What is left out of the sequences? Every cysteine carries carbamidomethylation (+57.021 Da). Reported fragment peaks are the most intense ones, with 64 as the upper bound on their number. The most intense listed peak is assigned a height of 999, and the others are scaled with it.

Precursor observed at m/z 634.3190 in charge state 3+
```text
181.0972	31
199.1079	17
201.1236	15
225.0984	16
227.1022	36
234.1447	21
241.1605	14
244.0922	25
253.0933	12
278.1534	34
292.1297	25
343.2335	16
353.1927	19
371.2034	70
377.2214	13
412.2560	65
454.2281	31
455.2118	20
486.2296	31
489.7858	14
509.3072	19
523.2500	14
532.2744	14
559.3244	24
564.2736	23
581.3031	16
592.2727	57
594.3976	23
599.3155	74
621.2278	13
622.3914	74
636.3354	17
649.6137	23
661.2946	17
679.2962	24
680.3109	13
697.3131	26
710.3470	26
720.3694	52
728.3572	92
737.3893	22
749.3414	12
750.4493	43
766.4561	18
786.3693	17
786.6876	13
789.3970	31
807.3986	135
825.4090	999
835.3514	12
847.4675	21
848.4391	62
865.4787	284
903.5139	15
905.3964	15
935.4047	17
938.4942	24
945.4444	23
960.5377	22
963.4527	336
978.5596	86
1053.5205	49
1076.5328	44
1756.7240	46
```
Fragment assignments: 234.14 y2 | 371.20 y3 | 486.23 y4 | 599.32 y5 | 728.36 y6 | 825.41 y7 | 938.49 y8 | 1053.52 y9 | 343.23 b3 | 720.37 b6 | 963.45 b8 | 1076.53 b9 | 353.19 y3-H2O | 581.30 y5-H2O | 710.35 y6-H2O | 807.40 y7-H2O | 412.26 b4-H3PO4 | 509.31 b5-H3PO4 | 622.39 b6-H3PO4 | 750.45 b7-H3PO4 | 865.48 b8-H3PO4 | 945.44 b8-H2O | 978.56 b9-H3PO4 | 489.79 b9-H3PO4^2 | 199.11 internal PE-CO | 225.10 internal HS | 227.10 internal PE | 244.09 internal QD | 253.09 internal DH | 454.23 internal PLQD | 455.21 internal DLPE | 592.27 internal PEIDH
Peptide matches: {"KTLS(ph)PLQDLPEIDHSK": 0.98}
Modifications: phosphorylation on S4 | Theoretical neutral mass: 1899.9343 Da | Error: +0.5 ppm | Neutral mass: 1899.935 Da

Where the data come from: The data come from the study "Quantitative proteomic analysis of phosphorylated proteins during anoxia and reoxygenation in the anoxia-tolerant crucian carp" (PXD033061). Taxonomy: Carassius carassius. Recorded for this sample: material: brain; extract: phosphopeptides (TiO2 enrichment). Proteolysis: trypsin. Source instrument: Q Exactive.